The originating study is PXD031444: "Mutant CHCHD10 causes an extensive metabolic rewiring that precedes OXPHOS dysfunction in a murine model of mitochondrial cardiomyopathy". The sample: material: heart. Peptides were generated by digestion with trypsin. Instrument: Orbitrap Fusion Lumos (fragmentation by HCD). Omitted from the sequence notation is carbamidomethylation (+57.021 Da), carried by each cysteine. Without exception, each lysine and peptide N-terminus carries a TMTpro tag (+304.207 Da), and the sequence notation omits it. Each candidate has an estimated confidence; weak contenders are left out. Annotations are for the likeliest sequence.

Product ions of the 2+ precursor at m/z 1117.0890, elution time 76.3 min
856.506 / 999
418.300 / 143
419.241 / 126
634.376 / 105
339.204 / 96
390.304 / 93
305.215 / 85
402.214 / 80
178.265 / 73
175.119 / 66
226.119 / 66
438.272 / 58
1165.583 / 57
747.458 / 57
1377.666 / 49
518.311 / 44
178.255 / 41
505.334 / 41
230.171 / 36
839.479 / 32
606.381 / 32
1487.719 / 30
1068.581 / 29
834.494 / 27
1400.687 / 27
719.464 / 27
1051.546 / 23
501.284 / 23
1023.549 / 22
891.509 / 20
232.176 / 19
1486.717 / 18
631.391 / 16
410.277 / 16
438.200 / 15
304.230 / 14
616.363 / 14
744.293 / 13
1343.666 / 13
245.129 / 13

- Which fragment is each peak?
  856.506	y7
418.300	b1
419.241	y3
634.376	b3
339.204	int. PQI
390.304	a1
305.215	cleaved tag
402.214	y3-NH3
175.119	y1
226.119	int. PQ
438.272	int. PQIV
1165.583	b8
747.458	b4
1377.666	b10
518.311	y4
505.334	b2
839.479	y7-NH3
606.381	a3
1487.719	y13+i
1068.581	y9
834.494	b5
719.464	a4
1051.546	b7
501.284	y4-NH3
1023.549	a7
891.509	b6
1486.717	y13
631.391	y5
438.200	int. PDPQ
616.363	b3-H2O
245.129	int. PF

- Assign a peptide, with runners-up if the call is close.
  ISELSGCNPDPQIVPFR, probability 99%

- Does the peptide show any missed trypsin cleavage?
  None were missed.

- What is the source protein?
  L-2-hydroxyglutarate dehydrogenase, mitochondrial (L2hgdh, Q91YP0), residues 267 to 283.